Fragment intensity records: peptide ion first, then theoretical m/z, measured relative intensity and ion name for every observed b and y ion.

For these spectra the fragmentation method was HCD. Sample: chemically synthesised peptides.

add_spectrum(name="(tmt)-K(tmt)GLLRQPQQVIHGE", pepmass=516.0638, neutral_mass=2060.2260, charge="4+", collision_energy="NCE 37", peak_mz=[148.060, 205.082, 294.218, 322.728, 342.141, 342.911, 379.270, 385.597, 417.948, 435.812, 455.225, 460.634, 503.321, 513.863, 536.343, 574.038, 577.892, 690.448, 754.477, 804.011, 860.554], int=[60, 100, 10, 10, 190, 40, 50, 30, 10, 40, 10, 200, 1000, 50, 660, 250, 20, 80, 320, 190, 20], label=["y1", "y2", "b1++", "b2++", "y3", "b5+++", "b3++", "b6+++", "b7+++", "b4++", "y4", "b8+++", "b9+++", "b5++", "b10+++", "b11+++", "b6++", "b8++", "b9++", "b10++", "b11++"])

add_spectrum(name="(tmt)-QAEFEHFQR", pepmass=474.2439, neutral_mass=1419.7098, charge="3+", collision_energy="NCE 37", peak_mz=[120.081, 175.119, 294.156, 303.178, 358.229, 358.677, 429.266, 432.212, 450.246, 486.243, 558.308, 587.305, 623.806, 705.377, 716.347, 834.419, 863.416, 992.458, 1063.496], int=[600, 280, 380, 210, 400, 10, 520, 30, 770, 70, 1000, 540, 10, 350, 190, 340, 110, 30, 60], label=["immonium F", "y1", "y4++", "y2", "b1", "y5++", "b2", "y6++", "y3", "b6++", "b3", "y4", "b8++", "b4", "y5", "b5", "y6", "y7", "y8"])

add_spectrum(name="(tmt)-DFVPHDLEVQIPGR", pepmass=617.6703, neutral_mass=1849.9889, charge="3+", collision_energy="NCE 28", peak_mz=[175.119, 232.140, 329.193, 345.197, 399.727, 413.226, 442.277, 470.740, 492.266, 513.783, 527.282, 570.336, 582.312, 591.334, 591.803, 630.838, 641.337, 669.404, 688.387, 705.367, 753.907, 761.909, 798.447, 810.435, 825.446, 911.531, 1026.558, 1163.617], int=[30, 10, 270, 50, 50, 300, 140, 1000, 100, 40, 340, 300, 30, 660, 760, 210, 240, 310, 50, 200, 10, 80, 230, 40, 20, 170, 200, 30], label=["y1", "y2", "y3", "b1", "y7++", "b5++", "y4", "b6++", "b2", "y9++", "b7++", "y5", "y10++", "b3", "b8++", "y11++", "b9++", "y6", "b4", "b10++", "y13++", "b11++", "y7", "b12++", "b5", "y8", "y9", "y10"])

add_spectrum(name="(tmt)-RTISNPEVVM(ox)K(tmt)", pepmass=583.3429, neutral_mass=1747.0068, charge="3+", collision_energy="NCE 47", peak_mz=[193.639, 244.163, 262.159, 300.705, 344.221, 376.276, 386.271, 401.243, 449.769, 487.319, 514.290, 523.311, 563.825, 600.403, 613.359, 622.380, 687.435, 721.448, 801.478, 898.531, 1027.573, 1126.642], int=[51, 141, 26, 64, 90, 654, 103, 744, 500, 51, 1000, 179, 115, 51, 26, 77, 128, 38, 654, 26, 256, 26], label=["b1++", "b2++", "y2++", "b3++", "b4++", "y1", "b1", "b5++", "b6++", "b2", "b7++", "y2", "b8++", "b3", "b9++", "y3", "b4", "y4", "b5", "b6", "b7", "b8"])

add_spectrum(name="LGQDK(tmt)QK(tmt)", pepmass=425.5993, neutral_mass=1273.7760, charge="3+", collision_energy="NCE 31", peak_mz=[171.113, 299.171, 376.276, 431.300, 488.813, 504.334, 552.843, 581.353], int=[80, 30, 370, 330, 630, 220, 190, 1000], label=["b2", "b3", "y1", "y3++", "y4++", "y2", "y5++", "y6++"])